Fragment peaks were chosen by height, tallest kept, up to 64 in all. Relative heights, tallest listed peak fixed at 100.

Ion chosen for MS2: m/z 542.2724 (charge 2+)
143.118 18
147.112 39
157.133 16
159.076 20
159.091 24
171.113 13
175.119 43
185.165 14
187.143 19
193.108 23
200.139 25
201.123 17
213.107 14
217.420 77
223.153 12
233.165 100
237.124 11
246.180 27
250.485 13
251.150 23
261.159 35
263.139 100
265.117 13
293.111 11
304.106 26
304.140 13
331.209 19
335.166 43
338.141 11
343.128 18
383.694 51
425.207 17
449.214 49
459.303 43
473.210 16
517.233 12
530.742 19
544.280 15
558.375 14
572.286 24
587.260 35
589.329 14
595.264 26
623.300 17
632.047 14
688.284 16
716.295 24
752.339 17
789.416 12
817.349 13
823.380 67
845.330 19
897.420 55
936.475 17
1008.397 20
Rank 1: FLAEDFDVK [99%]
PTMs: none
Formula: C51H74N10O16
Matched intensity: 22%
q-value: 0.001
Order taken from the database: D5-D7
Peak labels:
143.118 18 n/a
147.112 39 y1
157.133 16 n/a
159.076 20 n/a
159.091 24 n/a
171.113 13 n/a
175.119 43 n/a
185.165 14 n/a
187.143 19 n/a
193.108 23 n/a
200.139 25 n/a
201.123 17 n/a
213.107 14 n/a
217.420 77 n/a
223.153 12 n/a
233.165 100 a2
237.124 11 n/a
246.180 27 y2
250.485 13 n/a
251.150 23 n/a
261.159 35 b2
263.139 100 n/a
265.117 13 n/a
293.111 11 n/a
304.106 26 n/a
304.140 13 n/a
331.209 19 n/a
335.166 43 n/a
338.141 11 n/a
343.128 18 n/a
383.694 51 n/a
425.207 17 n/a
449.214 49 n/a
459.303 43 n/a
473.210 16 n/a
517.233 12 n/a
530.742 19 n/a
544.280 15 n/a
558.375 14 n/a
572.286 24 n/a
587.260 35 n/a
589.329 14 n/a
595.264 26 n/a
623.300 17 y5
632.047 14 n/a
688.284 16 n/a
716.295 24 n/a
752.339 17 y6
789.416 12 n/a
817.349 13 n/a
823.380 67 y7
845.330 19 n/a
897.420 55 n/a
936.475 17 y8
1008.397 20 n/a

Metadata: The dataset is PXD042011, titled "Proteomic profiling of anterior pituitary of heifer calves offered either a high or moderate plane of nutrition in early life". Derived from Bos taurus. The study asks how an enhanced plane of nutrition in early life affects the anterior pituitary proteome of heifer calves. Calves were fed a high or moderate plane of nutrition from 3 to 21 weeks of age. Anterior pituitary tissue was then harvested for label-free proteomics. Experimental condition: material: anterior pituitary; time: 21 weeks of age. The proteins had been digested by trypsin. Measured on Q Exactive HF (HCD).